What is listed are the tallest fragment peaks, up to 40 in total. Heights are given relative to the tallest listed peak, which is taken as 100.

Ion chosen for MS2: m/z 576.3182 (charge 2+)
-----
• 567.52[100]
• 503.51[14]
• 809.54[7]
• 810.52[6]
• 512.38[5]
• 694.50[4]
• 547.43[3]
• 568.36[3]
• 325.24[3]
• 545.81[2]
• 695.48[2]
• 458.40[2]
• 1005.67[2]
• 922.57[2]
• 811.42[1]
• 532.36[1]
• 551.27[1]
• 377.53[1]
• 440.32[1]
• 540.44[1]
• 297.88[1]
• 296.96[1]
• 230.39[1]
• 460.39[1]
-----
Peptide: AGTLDFSSLLK (99%)
Modifications: none
From protein: Myosin-binding protein C, cardiac-type (Mybpc3, Q3UIK0)
Precursor neutral mass: 1150.622 Da
Specificity: one end was not made by the enzyme
Residues the ladder does not order: A1-G2, T3-L4, S8-K11
Peak identities:
y4	460.39
y5 +S	547.43
y6 +F	694.50
y7 +D	809.54
y9++ +TL	512.38
b5	458.40
y9-H2O++	503.51
b4-H2O	325.24
b5-H2O	440.32
precursor-H2O++	567.52
y6 isotope	695.48

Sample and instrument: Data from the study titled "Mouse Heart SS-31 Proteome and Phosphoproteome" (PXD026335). The sample was taken from Mus musculus. Sample conditions: material: heart; extract: phosphopeptide enrichment (Fe-IMAC); method: LTQ Orbitrap Velos, CID ion trap MS/MS. Digestion enzyme: trypsin. The method of fragmentation was CID. Fragments were measured at unit resolution, so match them within 0.5 m/z.